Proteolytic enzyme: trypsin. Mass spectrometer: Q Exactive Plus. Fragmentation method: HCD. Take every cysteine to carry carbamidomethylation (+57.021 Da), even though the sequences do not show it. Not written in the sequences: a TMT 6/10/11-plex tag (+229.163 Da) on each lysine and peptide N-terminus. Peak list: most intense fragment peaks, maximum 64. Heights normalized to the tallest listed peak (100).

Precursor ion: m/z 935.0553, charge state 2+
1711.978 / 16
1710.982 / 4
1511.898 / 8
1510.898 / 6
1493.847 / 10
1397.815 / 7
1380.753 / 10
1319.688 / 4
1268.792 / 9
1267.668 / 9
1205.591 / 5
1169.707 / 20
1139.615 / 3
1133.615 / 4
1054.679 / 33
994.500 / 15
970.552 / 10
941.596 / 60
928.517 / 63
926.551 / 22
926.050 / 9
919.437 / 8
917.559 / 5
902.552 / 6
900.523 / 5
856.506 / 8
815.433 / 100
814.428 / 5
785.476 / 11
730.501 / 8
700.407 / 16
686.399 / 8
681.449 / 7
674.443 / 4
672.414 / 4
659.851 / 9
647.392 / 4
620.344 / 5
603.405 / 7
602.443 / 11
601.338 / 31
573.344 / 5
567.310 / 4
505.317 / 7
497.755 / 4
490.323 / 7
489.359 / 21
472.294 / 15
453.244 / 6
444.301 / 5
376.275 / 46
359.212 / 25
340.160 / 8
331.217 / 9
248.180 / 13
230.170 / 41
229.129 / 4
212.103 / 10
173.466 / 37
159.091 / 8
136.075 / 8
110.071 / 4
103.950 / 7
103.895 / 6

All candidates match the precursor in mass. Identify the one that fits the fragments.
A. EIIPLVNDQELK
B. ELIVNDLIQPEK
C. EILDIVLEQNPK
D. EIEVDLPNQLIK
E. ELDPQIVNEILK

Result: D, EIEVDLPNQLIK. Matching the b and y ions to the spectrum gives 8 for A, 7 for B, 8 for C, 19 for D and 10 for E.

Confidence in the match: high, 99%
Identified fragments: 212.10 is int(PN), 230.17 is tag ion, 331.22 is a1, 340.16 is int(PNQ), 359.21 is b1, 376.28 is y1, 444.30 is a2, 453.24 is int(LPNQ), 472.29 is b2, 489.36 is y2, 573.34 is a3, 601.34 is b3, 602.44 is y3, 672.41 is a4, 700.41 is b4, 730.50 is y4, 815.43 is b5, 900.52 is a6, 926.05 is prec-18(2+), 926.55 is prec-17(2+), 928.52 is b6, 941.60 is y6, 1054.68 is y7, 1139.62 is b8, 1169.71 is y8, 1267.67 is b9, 1380.75 is b10, 1397.82 is y10, 1493.85 is b11, 1510.90 is y11, 1511.90 is y11 iso1